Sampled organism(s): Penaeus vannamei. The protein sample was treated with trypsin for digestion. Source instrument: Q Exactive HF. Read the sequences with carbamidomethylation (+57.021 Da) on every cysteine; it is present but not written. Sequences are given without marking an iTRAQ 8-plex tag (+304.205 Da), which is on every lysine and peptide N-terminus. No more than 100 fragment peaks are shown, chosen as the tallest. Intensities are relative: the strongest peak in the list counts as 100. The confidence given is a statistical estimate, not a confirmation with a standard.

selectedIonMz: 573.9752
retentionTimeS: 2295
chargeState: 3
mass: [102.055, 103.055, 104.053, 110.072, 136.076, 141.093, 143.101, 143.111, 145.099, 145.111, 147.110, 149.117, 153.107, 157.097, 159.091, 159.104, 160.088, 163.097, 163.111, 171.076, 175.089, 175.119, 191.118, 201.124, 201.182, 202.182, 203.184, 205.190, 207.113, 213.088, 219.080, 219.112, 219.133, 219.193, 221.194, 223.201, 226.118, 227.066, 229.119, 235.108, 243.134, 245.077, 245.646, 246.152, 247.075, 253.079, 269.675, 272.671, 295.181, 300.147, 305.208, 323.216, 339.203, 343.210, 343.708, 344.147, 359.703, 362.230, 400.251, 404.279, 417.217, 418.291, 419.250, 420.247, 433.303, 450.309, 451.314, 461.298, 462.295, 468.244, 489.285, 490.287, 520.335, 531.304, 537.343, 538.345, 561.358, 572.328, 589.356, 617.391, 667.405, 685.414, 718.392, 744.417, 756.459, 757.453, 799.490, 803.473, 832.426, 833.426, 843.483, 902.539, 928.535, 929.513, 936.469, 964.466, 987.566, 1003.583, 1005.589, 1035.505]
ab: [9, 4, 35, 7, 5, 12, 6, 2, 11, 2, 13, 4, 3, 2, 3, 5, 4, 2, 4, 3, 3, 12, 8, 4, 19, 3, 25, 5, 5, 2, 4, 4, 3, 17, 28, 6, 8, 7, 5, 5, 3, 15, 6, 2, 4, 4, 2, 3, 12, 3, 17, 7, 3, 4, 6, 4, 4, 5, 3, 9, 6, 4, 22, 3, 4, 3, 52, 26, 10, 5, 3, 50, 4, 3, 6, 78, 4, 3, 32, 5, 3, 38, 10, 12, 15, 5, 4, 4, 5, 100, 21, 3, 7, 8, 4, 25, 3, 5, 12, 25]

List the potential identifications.
* NAVEDMAFSK [99%]

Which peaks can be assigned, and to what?
451.314 = y1, 538.345 = y2, 269.675 = y2²⁺, 685.414 = y3, 343.210 = y3²⁺, 756.459 = y4, 419.250 = b1, 490.287 = b2, 589.356 = b3, 718.392 = b4, 833.426 = b5, 964.466 = b6, 1035.505 = b7, 433.303 = y1-H2O, 520.335 = y2-H2O, 667.405 = y3-H2O, 572.328 = b3-NH3, 462.295 = a2, 561.358 = a3, 936.469 = a6, 191.118 = int AF-CO, 207.113 = int FS-CO, 219.080 = int DM-CO, 219.112 = int AF, 227.066 = int ED-H2O, 235.108 = int FS, 245.077 = int ED, 247.075 = int DM, 102.055 = E immonium, 104.053 = M immonium, 305.208 = intact tag

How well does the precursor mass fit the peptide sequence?
The computed m/z is 573.9780; the error is therefore -4.9 ppm.